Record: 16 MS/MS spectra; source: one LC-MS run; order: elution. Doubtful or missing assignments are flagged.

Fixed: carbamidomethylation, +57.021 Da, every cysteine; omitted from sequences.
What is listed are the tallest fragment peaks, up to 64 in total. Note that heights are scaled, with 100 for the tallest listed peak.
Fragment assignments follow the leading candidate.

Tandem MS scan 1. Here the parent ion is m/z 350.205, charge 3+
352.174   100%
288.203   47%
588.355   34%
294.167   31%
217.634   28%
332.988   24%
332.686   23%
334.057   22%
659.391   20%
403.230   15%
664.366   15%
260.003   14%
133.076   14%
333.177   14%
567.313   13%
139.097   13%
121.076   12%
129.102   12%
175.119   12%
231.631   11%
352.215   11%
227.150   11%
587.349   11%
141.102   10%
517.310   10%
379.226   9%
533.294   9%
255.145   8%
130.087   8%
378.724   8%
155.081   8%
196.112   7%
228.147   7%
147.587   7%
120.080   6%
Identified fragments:
175.119: y1 +R
288.203: y2 +L
403.230: y3 +D
587.349: y5 +AI
294.167: b2 +RH
147.587: b2(2+)
196.112: b3(2+) +P
231.631: b4(2+) +A
533.294: b5 +A
Assignment: RHPAAIDLR
How sure: 99%
Competing matches: n/a
Formula: C45H77N17O12; Calculated mass: 1047.5938 Da; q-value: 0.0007; Order not shown by the fragments: R1-H2

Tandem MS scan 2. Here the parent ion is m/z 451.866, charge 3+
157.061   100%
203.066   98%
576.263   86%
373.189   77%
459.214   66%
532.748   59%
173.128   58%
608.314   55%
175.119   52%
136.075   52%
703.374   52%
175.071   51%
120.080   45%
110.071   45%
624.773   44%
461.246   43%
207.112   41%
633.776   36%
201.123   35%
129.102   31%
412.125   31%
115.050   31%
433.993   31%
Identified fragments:
175.119: y1 +R
461.246: y4 +SQA
608.314: y5 +F
373.189: y6(2+) +H
459.214: y8(2+) +GD
532.748: y9(2+) +F
576.263: y10(2+) +S
633.776: y11(2+) +D
203.066: b2 +SD
624.773: y11-H2O(2+)
175.071: a2
110.071: imm. H
120.080: imm. F
Assignment: SDSFGDHFSQAR
How sure: 99%
Competing matches: n/a
Formula: C57H80N18O21; Calculated mass: 1352.5745 Da; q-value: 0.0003; Order not shown by the fragments: G5-D6, S9-A11

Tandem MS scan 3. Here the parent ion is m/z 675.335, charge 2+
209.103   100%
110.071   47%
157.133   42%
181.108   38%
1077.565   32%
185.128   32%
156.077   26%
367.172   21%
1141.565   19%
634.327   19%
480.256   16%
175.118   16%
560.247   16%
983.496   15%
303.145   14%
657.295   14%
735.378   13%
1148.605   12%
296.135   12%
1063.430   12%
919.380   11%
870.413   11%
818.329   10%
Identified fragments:
175.118: y1 +R
870.413: y8
983.496: y9 +I
1141.565: y11 +SA
209.103: b2 +HA
296.135: b3 +S
367.172: b4 +A
480.256: b5 +I
735.378: y7-CH4SO
1077.565: y11-CH4SO
1148.605: y12-CH4SO
634.327: b7-H2O
181.108: a2
157.133: internal AI-CO
185.128: internal AI
110.071: imm. H
Assignment: HASAIATGM[Oxidation]AFTR
How sure: 90%
Competing matches: n/a
Formula: C57H92N18O18S; Calculated mass: 1348.6558 Da; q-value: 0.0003; Order not shown by the fragments: H1-A2, A6-T12

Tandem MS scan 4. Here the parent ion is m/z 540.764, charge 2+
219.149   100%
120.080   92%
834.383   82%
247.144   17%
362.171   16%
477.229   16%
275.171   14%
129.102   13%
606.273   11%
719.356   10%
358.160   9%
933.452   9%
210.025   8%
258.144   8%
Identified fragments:
275.171: y2 +QK
477.229: y4 +SD
606.273: y5 +E
719.356: y6 +L
834.383: y7 +D
933.452: y8 +V
247.144: b2 +FV
362.171: b3 +D
129.102: y1-H2O
258.144: y2-NH3
219.149: a2
358.160: internal DLE
120.080: imm. F
Assignment: FVDLESDQK
How sure: 99%
Competing matches: n/a
Formula: C47H73N11O18; Calculated mass: 1079.5135 Da; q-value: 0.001; Order not shown by the fragments: S6-D7, Q8-K9

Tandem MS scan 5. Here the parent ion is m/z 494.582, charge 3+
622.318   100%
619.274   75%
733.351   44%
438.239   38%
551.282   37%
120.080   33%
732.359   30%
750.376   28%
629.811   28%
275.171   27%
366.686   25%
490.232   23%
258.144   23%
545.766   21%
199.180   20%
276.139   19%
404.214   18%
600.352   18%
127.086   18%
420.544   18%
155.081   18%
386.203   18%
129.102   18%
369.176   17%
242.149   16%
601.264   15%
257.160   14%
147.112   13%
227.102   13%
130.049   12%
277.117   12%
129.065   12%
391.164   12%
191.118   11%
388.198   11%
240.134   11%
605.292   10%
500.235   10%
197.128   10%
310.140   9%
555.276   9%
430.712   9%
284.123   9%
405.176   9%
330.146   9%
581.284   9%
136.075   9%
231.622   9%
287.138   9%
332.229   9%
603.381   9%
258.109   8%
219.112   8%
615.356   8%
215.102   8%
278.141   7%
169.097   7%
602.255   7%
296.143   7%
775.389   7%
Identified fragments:
147.112: y1 +K
275.171: y2 +Q
404.214: y3 +E
551.282: y4 +F
622.318: y5 +A
750.376: y6 +Q
276.139: b2 +M[Oxidation]K
391.164: b3 +D
490.232: b4 +V
619.274: b5 +E
310.140: b5(2+)
732.359: b6 +L
366.686: b6(2+)
430.712: b7(2+) +Q
129.102: y1-H2O
257.160: y2-H2O
258.144: y2-NH3
386.203: y3-H2O
605.292: y5-NH3
733.351: y6-NH3
555.276: b5-CH4SO
601.264: b5-H2O
191.118: internal AF-CO
215.102: internal DV
219.112: internal AF
242.149: internal LQ
258.109: internal EQ
277.117: internal FE
405.176: internal FEQ
120.080: imm. F
Assignment: M[Oxidation]KDVELQAFEQK
How sure: 99%
Competing matches: n/a
Formula: C64H104N16O22S; Calculated mass: 1480.7232 Da; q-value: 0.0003; Order not shown by the fragments: M1-K2

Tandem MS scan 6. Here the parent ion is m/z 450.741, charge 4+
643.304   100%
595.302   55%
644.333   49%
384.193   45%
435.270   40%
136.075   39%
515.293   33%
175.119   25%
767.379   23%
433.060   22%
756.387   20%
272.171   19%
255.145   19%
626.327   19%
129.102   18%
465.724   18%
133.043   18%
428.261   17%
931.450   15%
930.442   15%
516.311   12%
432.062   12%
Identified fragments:
175.119: y1 +R
272.171: y2 +P
428.261: y4 +GV
515.293: y5 +S
644.333: y6 +E
767.379: b7
384.193: b7(2+)
930.442: b8 +Y
465.724: b8(2+)
255.145: y2-NH3
626.327: y6-H2O
136.075: imm. Y
931.450: b8 M+1
Assignment: RAHSVTDYLIESGVPR
How sure: 90%
Competing matches: n/a
Formula: C78H126N24O25; Calculated mass: 1798.9326 Da; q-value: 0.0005; Order not shown by the fragments: R1-D7, G13-V14

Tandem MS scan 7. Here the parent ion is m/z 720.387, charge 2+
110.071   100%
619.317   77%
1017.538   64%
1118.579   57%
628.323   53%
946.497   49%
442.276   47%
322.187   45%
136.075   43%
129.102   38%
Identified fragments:
442.276: y4
946.497: y8
1017.538: y9 +A
1118.579: y10 +T
628.323: y11(2+) +H
322.187: b3 +ALH
619.317: y11-H2O(2+)
110.071: imm. H
Assignment: ALHTAFELDAPVR
How sure: 90%
Competing matches: n/a
Formula: C65H102N18O19; Calculated mass: 1438.7569 Da; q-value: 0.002; Order not shown by the fragments: A1-L2, F6-D9, A10-R13

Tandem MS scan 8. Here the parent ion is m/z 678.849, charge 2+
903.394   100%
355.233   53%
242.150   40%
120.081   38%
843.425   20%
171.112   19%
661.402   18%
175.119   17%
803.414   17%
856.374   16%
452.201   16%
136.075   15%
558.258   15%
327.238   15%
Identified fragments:
175.119: y1 +R
903.394: y8
452.201: y8(2+)
171.112: b2 +AV
242.150: b3 +A
355.233: b4 +L
327.238: a4
Assignment: AVALVPSGEWGDR
How sure: 90%
Competing matches: n/a
Formula: C60H93N17O19; Calculated mass: 1355.6834 Da; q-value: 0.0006; Order not shown by the fragments: A1-V2, P6-D12

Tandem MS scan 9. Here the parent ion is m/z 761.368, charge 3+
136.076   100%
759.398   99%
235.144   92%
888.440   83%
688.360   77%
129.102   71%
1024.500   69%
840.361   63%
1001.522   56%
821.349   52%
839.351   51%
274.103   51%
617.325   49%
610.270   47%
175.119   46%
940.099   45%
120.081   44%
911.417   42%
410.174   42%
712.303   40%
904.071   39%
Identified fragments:
175.119: y1 +R
617.325: y5
688.360: y6 +A
759.398: y7 +A
888.440: y8 +E
1001.522: y9 +L
839.351: b8
Assignment: GHDVEETALNTNLEAAEEIAR
How sure: 90%
Competing matches: n/a
Formula: C94H152N28O38; Calculated mass: 2281.0822 Da; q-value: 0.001; Order not shown by the fragments: G1-A8, L9-N12, E17-A20

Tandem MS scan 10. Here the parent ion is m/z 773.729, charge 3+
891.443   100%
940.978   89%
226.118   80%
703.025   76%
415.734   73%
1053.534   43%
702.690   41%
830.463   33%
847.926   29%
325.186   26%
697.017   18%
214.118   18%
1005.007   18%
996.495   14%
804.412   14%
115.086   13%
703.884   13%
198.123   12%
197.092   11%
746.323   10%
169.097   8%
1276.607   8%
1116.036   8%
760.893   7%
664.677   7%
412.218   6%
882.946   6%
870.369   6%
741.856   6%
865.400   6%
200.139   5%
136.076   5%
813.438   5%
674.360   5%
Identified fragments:
830.463: y7
415.734: y7(2+)
760.893: y13(2+)
804.412: y14(2+) +S
847.926: y15(2+) +S
891.443: y16(2+) +S
940.978: y17(2+) +V
1005.007: y18(2+) +Q
1053.534: y19(2+) +P
702.690: y19(3+)
214.118: b2 +VN
813.438: y7-NH3
996.495: y18-NH3(2+)
197.092: b2-NH3
169.097: internal PA
198.123: internal PQ-CO
226.118: internal PQ
325.186: internal PQV
412.218: internal PQVS
136.076: imm. Y
703.025: y19(3+) M+1
Assignment: VNPQVSSSDYLLADPARPFSR
How sure: 90%
Competing matches: n/a
Formula: C102H159N29O33; Calculated mass: 2318.1655 Da; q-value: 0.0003; Order not shown by the fragments: V1-N2, D9-D14, P15-R21

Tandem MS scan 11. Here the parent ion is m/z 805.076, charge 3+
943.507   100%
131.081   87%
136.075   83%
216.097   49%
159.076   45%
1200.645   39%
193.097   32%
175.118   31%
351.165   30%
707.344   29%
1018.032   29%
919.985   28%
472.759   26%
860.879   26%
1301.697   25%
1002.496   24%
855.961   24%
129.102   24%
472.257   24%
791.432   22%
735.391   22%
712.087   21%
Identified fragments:
943.507: y8
472.257: y8(2+)
1200.645: y11 +GSL
1301.697: y12 +T
1018.032: y18(2+)
159.076: b2 +SA
216.097: b3 +G
129.102: y1-H2O
131.081: a2
136.075: imm. Y
472.759: y8(2+) M+1
Assignment: SAGYTNIEYLTGSLPEAELKEK
How sure: 90%
Competing matches: n/a
Formula: C107H169N25O38; Calculated mass: 2412.2060 Da; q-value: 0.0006; Order not shown by the fragments: S1-A2, T5-L10, G12-L14, P15-K22

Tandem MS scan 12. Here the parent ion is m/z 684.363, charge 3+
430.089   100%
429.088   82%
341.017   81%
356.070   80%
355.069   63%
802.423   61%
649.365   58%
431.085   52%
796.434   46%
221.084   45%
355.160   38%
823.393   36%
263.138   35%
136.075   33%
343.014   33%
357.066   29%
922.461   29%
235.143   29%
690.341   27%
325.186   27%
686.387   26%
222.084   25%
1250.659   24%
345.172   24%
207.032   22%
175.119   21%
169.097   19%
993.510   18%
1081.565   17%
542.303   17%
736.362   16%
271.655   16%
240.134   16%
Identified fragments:
175.119: y1 +R
649.365: y5
325.186: y5(2+)
796.434: y6 +F
1081.565: y9 +ADV
542.303: b5
271.655: b5(2+)
345.172: b6(2+) +M[Oxidation]
802.423: b7 +L
993.510: y8-NH3
240.134: internal PAA
355.160: internal PAAD
136.075: imm. Y
Assignment: RSVQAM[Oxidation]LPAADVFPYTIR
How sure: 90%
Competing matches: n/a
Formula: C92H147N25O26S; Calculated mass: 2050.0670 Da; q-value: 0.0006; Order not shown by the fragments: R1-A5, P8-A9, A10-V12, P14-I17

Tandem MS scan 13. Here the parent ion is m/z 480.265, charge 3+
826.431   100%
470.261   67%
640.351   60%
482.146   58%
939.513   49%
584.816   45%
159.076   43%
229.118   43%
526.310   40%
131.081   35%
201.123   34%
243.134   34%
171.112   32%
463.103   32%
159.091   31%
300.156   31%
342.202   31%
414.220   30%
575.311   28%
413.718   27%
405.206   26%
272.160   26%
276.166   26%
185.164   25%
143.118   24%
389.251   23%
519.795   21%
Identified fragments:
276.166: y2 +TR
389.251: y3 +I
526.310: y4 +H
640.351: y5 +N
826.431: y6 +W
413.718: y6(2+)
939.513: y7 +I
470.261: y7(2+)
519.795: y8(2+) +V
159.076: b2 +TG
272.160: b3 +L
405.206: y6-NH3(2+)
575.311: y9-H2O(2+)
131.081: a2
143.118: internal GL-CO
171.112: internal GL
201.123: internal EV-CO
229.118: internal EV
243.134: internal LE
300.156: internal GLE
342.202: internal LEV
159.091: imm. W
Assignment: TGLEVIWNHITR
How sure: 99%
Competing matches: n/a
Formula: C65H103N19O18; Calculated mass: 1437.7728 Da; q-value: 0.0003; Order not shown by the fragments: T1-G2, T11-R12

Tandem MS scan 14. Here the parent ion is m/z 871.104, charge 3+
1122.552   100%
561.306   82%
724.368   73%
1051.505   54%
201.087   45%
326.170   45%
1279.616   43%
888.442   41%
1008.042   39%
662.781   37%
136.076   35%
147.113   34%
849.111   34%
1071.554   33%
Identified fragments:
888.442: y7
1279.616: y10 +DLY
1122.552: b11
724.368: b14(2+) +PID
326.170: internal PID
136.076: imm. Y
Assignment: VEVRPNGPDSAPIDLYEQVDELR
How sure: 60%
Competing matches: n/a

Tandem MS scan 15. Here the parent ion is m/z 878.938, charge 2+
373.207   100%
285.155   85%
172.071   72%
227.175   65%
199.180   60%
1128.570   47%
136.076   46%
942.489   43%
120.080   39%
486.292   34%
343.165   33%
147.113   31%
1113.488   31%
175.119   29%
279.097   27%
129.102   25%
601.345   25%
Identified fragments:
147.113: y1 +K
373.207: y3 +PE
486.292: y4 +L
942.489: y8
1128.570: y9 +W
172.071: b2 +NG
285.155: b3 +L
129.102: y1-H2O
Assignment: NGLACLWNLNDLPEK
How sure: 99%
Competing matches: n/a
Formula: C77H121N21O24S; Calculated mass: 1755.8614 Da; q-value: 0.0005; Order not shown by the fragments: N1-G2, A4-L6, N8-D11, P13-E14

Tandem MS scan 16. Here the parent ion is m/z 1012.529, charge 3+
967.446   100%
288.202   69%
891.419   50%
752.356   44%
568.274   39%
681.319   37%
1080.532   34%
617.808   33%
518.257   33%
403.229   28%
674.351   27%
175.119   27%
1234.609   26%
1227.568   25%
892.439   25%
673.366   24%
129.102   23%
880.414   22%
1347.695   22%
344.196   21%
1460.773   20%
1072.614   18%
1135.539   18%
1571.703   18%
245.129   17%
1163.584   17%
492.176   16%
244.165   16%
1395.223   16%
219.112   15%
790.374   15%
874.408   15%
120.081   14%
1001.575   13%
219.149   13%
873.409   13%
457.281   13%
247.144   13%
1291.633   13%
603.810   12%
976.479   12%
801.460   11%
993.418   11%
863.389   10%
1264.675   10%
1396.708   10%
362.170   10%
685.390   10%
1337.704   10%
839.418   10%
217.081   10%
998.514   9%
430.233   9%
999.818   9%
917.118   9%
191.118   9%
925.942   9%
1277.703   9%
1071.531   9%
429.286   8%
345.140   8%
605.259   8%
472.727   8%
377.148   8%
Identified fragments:
244.165: y2 +PK
673.366: y6
801.460: y7 +K
1001.575: y9 +SL
1072.614: y10 +A
1337.704: y24(2+)
1395.223: y25(2+) +D
247.144: b2 +VF
362.170: b3 +D
967.446: b8
925.942: b16(2+)
1396.708: b25(2+)
129.102: y1-H2O
219.149: a2
120.081: imm. F
Assignment: VFDFDETIRPETTLEGLASLKPAFNPK
How sure: 90%
Competing matches: n/a
Formula: C139H215N33O43; Calculated mass: 3034.5652 Da; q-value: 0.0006; Order not shown by the fragments: V1-F2, F4-I8, R9-G16, S19-L20, P22-N25, P26-K27

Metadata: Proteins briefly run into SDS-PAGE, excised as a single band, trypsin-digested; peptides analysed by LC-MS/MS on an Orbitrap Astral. Sample conditions: material: biological traces on historical clothing; extract: SDS-PAGE single band, trypsin digest. Digest: trypsin. MS/MS acquired on Orbitrap Astral.